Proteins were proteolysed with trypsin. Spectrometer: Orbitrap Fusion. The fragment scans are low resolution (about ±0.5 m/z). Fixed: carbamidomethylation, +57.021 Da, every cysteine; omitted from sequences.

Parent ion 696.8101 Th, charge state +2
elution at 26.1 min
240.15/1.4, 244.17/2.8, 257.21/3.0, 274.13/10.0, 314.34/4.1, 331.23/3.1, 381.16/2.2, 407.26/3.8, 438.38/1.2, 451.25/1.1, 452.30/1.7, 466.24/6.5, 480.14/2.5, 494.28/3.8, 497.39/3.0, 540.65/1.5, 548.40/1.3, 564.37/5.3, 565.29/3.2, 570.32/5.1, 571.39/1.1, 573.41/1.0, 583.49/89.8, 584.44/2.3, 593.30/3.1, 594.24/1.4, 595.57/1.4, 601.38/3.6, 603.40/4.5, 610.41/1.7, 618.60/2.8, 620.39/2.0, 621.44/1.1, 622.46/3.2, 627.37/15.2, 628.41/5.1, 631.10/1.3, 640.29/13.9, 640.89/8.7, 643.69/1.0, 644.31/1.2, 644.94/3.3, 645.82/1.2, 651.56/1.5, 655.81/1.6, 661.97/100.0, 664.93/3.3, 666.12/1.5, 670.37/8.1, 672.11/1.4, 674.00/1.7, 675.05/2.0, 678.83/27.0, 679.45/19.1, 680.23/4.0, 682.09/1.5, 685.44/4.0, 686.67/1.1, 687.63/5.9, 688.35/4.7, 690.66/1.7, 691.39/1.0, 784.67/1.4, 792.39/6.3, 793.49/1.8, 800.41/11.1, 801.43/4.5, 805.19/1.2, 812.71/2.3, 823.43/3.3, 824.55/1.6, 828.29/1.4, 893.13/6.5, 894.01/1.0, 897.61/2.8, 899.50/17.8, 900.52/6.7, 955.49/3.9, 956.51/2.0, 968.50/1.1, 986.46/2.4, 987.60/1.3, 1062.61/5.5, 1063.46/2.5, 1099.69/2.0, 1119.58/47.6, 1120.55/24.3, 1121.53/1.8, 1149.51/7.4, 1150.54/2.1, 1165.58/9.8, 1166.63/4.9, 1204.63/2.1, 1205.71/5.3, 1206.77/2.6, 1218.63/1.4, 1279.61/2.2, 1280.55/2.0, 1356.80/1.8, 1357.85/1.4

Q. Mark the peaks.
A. {"y2": 244.17, "y3": 407.26, "y4": 570.32, "y5": 685.44, "y6": 800.41, "y7": 899.50, "y8": 1062.61, "y9": 1119.58, "y10": 1279.61, "y10++": 640.29, "b2": 274.13, "b3": 331.23, "b4": 494.28, "b5": 593.30, "b7": 823.43, "b8": 986.46, "b9": 1149.51, "a4": 466.24, "y4 13C": 571.39, "b5 13C": 594.24, "y6 13C": 801.43, "b7 13C": 824.55, "y7 13C": 900.52, "b8 13C": 987.60, "y8 13C": 1063.46, "y9 13C": 1120.55, "b9 13C": 1150.54, "y10 13C": 1280.55}

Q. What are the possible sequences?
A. ICGYVDDYYPK
Confidence: near certain

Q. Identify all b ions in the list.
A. b2, b3, b4, b5, b7, b8 and b9.

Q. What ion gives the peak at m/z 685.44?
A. Peak at m/z 685.44, assigned y5: the last 5 residues (DYYPK), charge 1+.